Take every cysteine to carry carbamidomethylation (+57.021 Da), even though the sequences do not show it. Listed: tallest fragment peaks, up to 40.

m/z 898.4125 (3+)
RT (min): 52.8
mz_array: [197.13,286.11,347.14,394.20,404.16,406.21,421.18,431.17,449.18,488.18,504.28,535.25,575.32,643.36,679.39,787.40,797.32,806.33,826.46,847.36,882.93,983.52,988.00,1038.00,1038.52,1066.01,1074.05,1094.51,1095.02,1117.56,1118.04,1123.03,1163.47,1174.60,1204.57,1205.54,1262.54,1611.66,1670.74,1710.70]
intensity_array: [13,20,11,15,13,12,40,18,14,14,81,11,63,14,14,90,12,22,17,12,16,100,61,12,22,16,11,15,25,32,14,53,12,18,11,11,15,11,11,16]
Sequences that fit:
  GGGGGYGGGGGGGGREYEEVPVPDAPPYK [90%]
Modified residues: none | Calculated monoisotopic mass: 2692.2154 Da | Bond coverage: 9 of 28 | Taxon: Ectocarpus siliculosus | Stretches of unproven order: G9-E19, P21-V22, P23-D24, P26-K29
Annotated peaks: y4 504.28 | y5 575.32 | y7 787.40 | y7++ 394.20 | y9 983.52 | y21++ 1066.01 | y22++ 1094.51 | y23++ 1123.03 | y24++ 1204.57 | b5 286.11 | b6 449.18 | b19 1611.66 | b19++ 806.33 | b20 1710.70 | b6-H2O 431.17 | b7-H2O 488.18 | b19-H2O++ 797.32 | b20-NH3++ 847.36 | a6 421.18 | int(VP) 197.13 | y22++ 13C 1095.02

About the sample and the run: This one is from Ectocarpus siliculosus. Conditions of this sample: strain: Ec32; material: histones from isolated nuclei; extract: acid-extracted histones, SDS-PAGE gel band, protease digest. For digestion, trypsin was used. Acquired on Q Exactive HF-X with HCD.